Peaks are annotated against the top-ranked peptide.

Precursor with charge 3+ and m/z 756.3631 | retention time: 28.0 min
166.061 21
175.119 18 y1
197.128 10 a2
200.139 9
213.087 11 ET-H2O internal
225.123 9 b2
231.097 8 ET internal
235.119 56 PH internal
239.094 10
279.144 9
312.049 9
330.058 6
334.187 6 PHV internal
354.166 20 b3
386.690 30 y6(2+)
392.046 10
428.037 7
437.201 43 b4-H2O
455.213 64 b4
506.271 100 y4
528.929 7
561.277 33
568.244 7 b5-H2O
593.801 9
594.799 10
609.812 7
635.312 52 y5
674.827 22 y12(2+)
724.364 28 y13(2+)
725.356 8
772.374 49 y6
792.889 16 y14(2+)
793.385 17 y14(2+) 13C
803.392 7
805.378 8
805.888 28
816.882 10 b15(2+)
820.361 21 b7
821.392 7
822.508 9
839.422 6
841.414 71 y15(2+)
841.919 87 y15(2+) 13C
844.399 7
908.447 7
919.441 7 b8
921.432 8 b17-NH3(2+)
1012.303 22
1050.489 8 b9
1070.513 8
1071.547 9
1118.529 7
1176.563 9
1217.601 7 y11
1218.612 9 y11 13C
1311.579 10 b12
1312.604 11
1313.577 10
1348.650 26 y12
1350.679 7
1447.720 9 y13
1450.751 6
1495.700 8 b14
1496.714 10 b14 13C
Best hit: [Gln->pyro-Glu]-QIETMPHVMFGGLAHEPAYR
Conf.: 99%
Alternative assignments: none
Chemical formula: C102H151N27O28S2; Calculated mass: 2266.0663 Da; Mass error: +0.5 ppm; Share of listed intensity explained: 73%; Backbone bonds with an ion: 13 of 19; Protein: Adenosylmethionine-8-amino-7-oxononanoate aminotransferase (bioA, A0A0H3C742); Residues: 72-91; Organism: Caulobacter vibrioides; Measured neutral mass: 2266.067 Da; Order not shown by the fragments: Q1-I2, F10-G12, L13-A14, P17-Y19

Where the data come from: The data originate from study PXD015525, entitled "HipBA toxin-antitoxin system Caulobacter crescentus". Biological source: Caulobacter vibrioides NA1000. Sample conditions: strain: NA1000; material: cells; genotype: wild type; time: exponential phase; medium: PYE; extract: SCX fraction, IMAC phosphopeptide enrichment. Cleaved with trypsin. The mass spectrometer used was Q Exactive, with HCD as the fragmentation method.